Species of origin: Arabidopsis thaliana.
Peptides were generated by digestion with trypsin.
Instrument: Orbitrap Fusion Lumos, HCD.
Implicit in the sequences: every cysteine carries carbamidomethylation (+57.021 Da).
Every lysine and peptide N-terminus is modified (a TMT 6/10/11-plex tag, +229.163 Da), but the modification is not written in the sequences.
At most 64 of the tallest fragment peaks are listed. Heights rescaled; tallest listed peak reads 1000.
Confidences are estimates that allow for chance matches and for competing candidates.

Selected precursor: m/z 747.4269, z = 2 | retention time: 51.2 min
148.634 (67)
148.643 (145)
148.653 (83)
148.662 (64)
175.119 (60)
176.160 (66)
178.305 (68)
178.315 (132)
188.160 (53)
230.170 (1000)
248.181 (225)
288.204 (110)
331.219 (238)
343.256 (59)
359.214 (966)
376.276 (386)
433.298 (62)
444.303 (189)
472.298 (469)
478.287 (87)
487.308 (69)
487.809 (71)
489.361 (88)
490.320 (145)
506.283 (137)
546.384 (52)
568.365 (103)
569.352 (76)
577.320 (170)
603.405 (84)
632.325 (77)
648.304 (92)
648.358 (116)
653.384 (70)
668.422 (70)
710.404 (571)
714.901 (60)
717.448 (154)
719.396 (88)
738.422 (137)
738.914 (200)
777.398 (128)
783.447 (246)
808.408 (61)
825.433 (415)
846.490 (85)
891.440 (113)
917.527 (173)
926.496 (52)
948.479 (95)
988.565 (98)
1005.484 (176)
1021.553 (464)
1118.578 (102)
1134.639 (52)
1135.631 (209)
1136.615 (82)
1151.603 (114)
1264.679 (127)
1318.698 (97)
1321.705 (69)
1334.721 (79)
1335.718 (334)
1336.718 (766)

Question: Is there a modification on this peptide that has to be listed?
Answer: None.

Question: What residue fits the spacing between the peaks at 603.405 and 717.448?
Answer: Here the gap is 114.043, a match for asparagine (N) with its residue mass of 114.043.

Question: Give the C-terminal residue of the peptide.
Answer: Lysine [K].

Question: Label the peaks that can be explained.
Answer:
376.276: y1
489.361: y2
603.405: y3
717.448: y4
846.490: y5
917.527: y6
988.565: y7
1135.631: y8
359.214: b1
506.283: b2
577.320: b3
648.358: b4
777.398: b5
891.440: b6
1005.484: b7
1118.578: b8
331.219: a1
478.287: a2
738.422: precursor-H2O²⁺
738.914: precursor-NH3²⁺
230.170: whole tag

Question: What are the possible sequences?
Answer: EFAAENNLK
Confidence in the match: confident

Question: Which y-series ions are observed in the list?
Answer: y1, y2, y3, y4, y5, y6, y7 and y8.